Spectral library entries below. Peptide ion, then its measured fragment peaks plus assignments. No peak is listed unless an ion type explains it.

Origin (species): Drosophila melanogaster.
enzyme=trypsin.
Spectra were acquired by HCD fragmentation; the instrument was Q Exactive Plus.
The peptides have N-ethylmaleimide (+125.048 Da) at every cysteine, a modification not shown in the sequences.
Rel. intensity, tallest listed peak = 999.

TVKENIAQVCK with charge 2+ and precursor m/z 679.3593
1. [101.071,129] [imm. Q]
2. [102.055,76] [imm. E]
3. [129.103,999] [y1-H2O]
4. [130.087,195] [y1-NH3]
5. [147.113,227] [y1]
6. [173.129,623] [a2]
7. [183.112,48] [b2-H2O]
8. [201.124,186] [b2]
9. [240.134,58] [internal-KE-H2O]
10. [244.092,46] [internal-EN]
11. [258.145,67] [internal-KE]
12. [375.170,263] [y2]
13. [458.262,46] [b4]
14. [474.236,77] [y3]
15. [570.788,105] [y9-NH3^2]
16. [579.303,956] [y9^2]
17. [628.835,68] [y10^2]
18. [670.358,158] [prec-H2O^2]
19. [673.335,136] [y5]
20. [900.461,241] [y7]
21. [983.545,57] [b9]
22. [1029.505,303] [y8]
23. [1157.599,330] [y9]
P(correct): 0.99

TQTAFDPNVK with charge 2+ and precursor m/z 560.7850
1. [84.045,169] [imm. Q-NH3]
2. [84.081,535] [imm. K-NH3]
3. [87.056,97] [imm. N]
4. [101.071,118] [imm. Q]
5. [120.081,192] [imm. F]
6. [129.102,738] [y1-H2O]
7. [130.086,137] [y1-NH3]
8. [147.113,262] [y1]
9. [202.119,98] [a2]
10. [212.103,177] [b2-H2O]
11. [213.087,88] [b2-NH3]
12. [230.114,839] [b2]
13. [311.171,94] [internal-PNV]
14. [457.277,850] [y4]
15. [551.781,137] [prec-H2O^2]
16. [572.305,127] [y5]
17. [719.372,281] [y6]
18. [790.410,301] [y7]
19. [891.457,999] [y8]
P(correct): 0.99